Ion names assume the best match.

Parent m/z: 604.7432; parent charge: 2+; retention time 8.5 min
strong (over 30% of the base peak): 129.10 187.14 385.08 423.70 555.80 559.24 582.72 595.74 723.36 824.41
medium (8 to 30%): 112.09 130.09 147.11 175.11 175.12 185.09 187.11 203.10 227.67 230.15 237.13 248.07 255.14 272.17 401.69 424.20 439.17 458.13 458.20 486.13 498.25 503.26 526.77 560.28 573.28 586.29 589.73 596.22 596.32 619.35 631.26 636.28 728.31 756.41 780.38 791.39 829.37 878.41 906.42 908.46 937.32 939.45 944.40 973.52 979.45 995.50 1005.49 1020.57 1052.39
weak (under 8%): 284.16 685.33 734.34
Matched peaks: 112.09 Imm-R-NH3; 175.12 y1; 248.07 b2; 255.14 y2-NH3; 272.17 y2; 385.08 b3; 486.13 b4; 595.74 prec-H2O++; 723.36 y6; 824.41 y7; 937.32 b8; 944.40 y8-NH3
Sequence: SC[Carbamidomethyl]DTPPPC[Carbamidomethyl]PR + a sodium ion in place of a proton (+21.982 Da) (site open)
Confidence: 90%
From protein: Immunoglobulin heavy constant gamma 3 (IGHG3, P01860) | Species: Homo sapiens | Neutral mass: 1207.472 Da

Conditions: Material from Homo sapiens was analysed. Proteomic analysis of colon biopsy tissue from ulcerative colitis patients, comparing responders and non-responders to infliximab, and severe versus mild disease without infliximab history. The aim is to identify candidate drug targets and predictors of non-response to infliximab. Recorded for this sample: material: colon biopsy tissue; clinical group: severe ulcerative colitis; treatment: none (no infliximab history). The proteins had been digested by trypsin. Instrument: Orbitrap Exploris 480, HCD.